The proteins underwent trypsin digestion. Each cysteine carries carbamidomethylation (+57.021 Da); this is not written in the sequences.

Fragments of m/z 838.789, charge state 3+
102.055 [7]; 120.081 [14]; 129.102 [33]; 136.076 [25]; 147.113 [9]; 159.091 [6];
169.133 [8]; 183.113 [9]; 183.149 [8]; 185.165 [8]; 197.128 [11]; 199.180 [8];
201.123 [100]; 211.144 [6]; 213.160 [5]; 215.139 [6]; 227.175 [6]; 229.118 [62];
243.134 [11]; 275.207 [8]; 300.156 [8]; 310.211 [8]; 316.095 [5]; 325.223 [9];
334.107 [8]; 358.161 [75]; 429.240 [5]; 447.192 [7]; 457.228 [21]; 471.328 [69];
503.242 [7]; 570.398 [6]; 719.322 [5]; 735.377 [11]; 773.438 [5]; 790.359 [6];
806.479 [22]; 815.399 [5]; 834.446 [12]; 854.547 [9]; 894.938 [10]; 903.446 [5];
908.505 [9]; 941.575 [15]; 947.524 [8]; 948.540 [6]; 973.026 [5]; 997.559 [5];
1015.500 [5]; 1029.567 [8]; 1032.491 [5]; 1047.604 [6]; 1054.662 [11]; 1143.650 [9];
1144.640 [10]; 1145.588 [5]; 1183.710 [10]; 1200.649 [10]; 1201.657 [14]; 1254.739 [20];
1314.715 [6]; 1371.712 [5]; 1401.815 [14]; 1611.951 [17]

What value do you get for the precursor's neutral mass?
Neutral mass: 2513.345 Da; formula: (m/z − 1.00728) × 3.

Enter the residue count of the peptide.
The peptide is 23 residues long.

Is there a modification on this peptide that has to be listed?
Yes, the peptide bears oxidation on M8.

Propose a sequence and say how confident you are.
DIEVLEGM(ox)PLFAELSGNLVPVKK - firm

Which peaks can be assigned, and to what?
102.055: imm. E
120.081: imm. F
129.102: y1-H2O
147.113: y1
169.133: internal VP-CO
183.149: internal PL-CO
185.165: internal VL-CO
197.128: internal VP
201.123: a2
211.144: internal PL
213.160: internal VL
215.139: internal IE-CO
229.118: b2
243.134: internal IE
275.207: y2
300.156: internal LEG
310.211: internal LVP
316.095: internal EGM(ox)-H2O
325.223: internal PVK
334.107: internal EGM(ox)
358.161: b3
447.192: internal LEGM(ox)
457.228: b4
471.328: y4
570.398: y5
806.479: y15 2+
854.547: y8
908.505: y17 2+
941.575: y9
973.026: y18 2+
1029.567: y19 2+
1054.662: y10
1183.710: y11
1254.739: y12
1401.815: y13
1611.951: y15